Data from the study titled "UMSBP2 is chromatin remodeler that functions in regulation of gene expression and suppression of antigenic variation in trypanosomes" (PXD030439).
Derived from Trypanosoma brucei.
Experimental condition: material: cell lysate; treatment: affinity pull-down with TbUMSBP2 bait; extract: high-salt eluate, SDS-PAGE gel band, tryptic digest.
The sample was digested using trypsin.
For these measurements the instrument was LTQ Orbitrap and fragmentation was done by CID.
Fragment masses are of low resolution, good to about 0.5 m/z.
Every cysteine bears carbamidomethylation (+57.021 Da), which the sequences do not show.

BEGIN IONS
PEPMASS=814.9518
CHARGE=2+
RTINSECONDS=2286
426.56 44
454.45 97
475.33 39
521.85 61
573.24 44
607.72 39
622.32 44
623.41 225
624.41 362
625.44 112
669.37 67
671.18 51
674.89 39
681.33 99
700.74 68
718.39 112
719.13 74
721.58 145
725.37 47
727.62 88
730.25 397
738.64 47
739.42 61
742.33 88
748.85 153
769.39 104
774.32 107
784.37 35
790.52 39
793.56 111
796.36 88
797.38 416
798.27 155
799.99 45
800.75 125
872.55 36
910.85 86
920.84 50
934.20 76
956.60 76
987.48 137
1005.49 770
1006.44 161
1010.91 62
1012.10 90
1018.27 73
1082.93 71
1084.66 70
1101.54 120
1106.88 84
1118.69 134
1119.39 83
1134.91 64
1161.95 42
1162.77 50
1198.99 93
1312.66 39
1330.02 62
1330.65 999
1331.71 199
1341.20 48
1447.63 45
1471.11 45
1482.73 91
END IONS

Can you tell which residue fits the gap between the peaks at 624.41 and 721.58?
The two peaks differ by 97.17; this matches proline (P), residue mass 97.05.

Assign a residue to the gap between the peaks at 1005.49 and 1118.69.
The residue mass of leucine or isoleucine (L/I) is 113.08, which matches the gap of 113.20.

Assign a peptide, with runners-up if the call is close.
GLKPDIPGLDTFLDK [secure]

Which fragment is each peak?
1330.65 (y12); 1005.49 (y9); 730.25 (y13^2); 624.41 (b6); 623.41 (y5); 1331.71 (y12 13C); 721.58 (b7); 987.48 (y9-H2O); 1118.69 (y10); 1101.54 (y10-NH3); 625.44 (b6 13C); 1482.73 (b14); 1312.66 (y12-H2O)

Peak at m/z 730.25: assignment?
The signal at m/z 730.25 corresponds to y13^2, namely the last 13 residues (KPDIPGLDTFLDK), charge 2+.

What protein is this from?
Elongation factor 2 (Tb10.70.2650, Q38BE4), residues 831 to 845.